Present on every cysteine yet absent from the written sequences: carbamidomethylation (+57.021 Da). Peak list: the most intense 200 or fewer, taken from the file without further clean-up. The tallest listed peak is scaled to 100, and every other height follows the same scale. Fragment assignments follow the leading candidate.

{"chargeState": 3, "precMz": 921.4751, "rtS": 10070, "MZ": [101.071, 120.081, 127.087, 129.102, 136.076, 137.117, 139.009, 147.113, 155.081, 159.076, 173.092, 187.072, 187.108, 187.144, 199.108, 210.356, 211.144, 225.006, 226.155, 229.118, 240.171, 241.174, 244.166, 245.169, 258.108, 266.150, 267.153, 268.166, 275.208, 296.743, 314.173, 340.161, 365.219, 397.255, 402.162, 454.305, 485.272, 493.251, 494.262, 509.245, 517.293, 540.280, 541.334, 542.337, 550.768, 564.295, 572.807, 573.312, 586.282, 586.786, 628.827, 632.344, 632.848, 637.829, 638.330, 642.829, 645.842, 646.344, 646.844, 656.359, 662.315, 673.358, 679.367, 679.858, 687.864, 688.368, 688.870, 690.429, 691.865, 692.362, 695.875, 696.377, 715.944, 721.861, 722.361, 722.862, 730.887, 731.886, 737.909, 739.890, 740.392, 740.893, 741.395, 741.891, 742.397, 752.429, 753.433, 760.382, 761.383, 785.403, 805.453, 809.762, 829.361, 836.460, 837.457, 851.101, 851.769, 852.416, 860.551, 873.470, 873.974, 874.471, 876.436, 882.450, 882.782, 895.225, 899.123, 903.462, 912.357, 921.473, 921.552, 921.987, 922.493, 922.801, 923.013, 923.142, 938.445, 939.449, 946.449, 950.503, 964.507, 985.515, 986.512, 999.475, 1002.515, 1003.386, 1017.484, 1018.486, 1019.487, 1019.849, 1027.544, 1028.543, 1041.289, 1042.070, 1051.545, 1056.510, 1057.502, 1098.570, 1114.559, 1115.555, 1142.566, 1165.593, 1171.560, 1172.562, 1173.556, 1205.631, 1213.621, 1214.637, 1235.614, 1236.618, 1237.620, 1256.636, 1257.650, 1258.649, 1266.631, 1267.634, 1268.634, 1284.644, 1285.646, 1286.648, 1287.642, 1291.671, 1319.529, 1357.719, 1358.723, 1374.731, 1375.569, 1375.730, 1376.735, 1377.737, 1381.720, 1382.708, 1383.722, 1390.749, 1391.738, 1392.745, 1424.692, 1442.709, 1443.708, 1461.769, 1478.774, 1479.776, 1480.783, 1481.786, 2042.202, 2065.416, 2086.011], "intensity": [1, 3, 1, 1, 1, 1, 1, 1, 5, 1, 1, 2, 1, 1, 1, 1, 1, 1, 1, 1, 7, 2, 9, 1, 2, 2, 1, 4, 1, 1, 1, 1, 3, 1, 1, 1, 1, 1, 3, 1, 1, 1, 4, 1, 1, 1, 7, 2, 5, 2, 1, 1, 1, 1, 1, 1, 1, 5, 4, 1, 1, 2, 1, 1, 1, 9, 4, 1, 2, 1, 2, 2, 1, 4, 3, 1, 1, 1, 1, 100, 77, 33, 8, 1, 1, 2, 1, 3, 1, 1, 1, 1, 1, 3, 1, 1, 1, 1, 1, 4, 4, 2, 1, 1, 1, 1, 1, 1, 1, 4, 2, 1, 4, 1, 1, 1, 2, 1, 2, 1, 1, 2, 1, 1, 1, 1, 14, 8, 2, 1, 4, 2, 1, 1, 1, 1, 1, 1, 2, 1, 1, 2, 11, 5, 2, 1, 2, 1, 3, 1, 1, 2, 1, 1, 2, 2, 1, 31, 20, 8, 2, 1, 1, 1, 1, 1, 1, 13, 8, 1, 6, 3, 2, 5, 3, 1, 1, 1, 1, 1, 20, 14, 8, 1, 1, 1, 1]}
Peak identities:
147.113,y1
244.166,y2
454.305,y4
541.334,y5
656.359,y6
785.403,y7
985.515,y9
1213.621,y11
873.470,y17^2+
1051.545,y21^2+
187.072,b2
258.108,b3
760.382,b8
946.449,b10
1017.484,b11
509.245,b11^2+
1171.560,b13
586.282,b13^2+
1284.644,b14
642.829,b14^2+
129.102,y1-H2O
226.155,y2-H2O
999.475,b11-H2O
1266.631,b14-H2O
159.076,a2
921.473,precursor^3+
127.087,internal PG-CO
155.081,internal PG
211.144,internal IP
229.118,internal VE
266.150,internal PPA
268.166,internal PGI
365.219,internal PGIP
494.262,internal PPAVE
245.169,y2 isotope
267.153,internal PPA isotope
542.337,y5 isotope
586.786,b13^2+ isotope
761.383,b8 isotope
873.974,y17^2+ isotope
874.471,y17^2+ 2nd isotope
986.512,y9 isotope
1018.486,b11 isotope
1019.487,b11 2nd isotope
1172.562,b13 isotope
1173.556,b13 2nd isotope
1267.634,b14-H2O isotope
1268.634,b14-H2O 2nd isotope
1285.646,b14 isotope
1286.648,b14 2nd isotope
1287.642,b14 3rd isotope
First choice: DAASSTKVDAAPGIPPAVESIQ[Deamidated]DSPLPK
ID confidence: 99%
Other contenders: none close
Molecular formula: C120H196N30O44 | Theoretical neutral mass: 2761.4022 Da | Precursor mass error: +0.5 ppm | Bonds covered: 16 of 27 | Observed mass: 2761.403 Da | Residues the ladder does not order: D1-A2, S4-K7, D9-A10, P12-G13, P15-A17, V18-E19, S20-I21, P25-L26

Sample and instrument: The biological material was derived from Homo sapiens. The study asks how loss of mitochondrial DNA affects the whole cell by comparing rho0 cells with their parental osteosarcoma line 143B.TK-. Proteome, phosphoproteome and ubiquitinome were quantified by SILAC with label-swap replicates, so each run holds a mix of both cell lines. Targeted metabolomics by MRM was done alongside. Experimental condition: material: cells; strain: 143B.TK- and its rho0 derivative (mixed); method: SILAC labelling, Q Exactive; silac mix: rho0 cells versus parental 143B.TK- cells. The digesting enzyme was trypsin. Method used for fragmentation: HCD.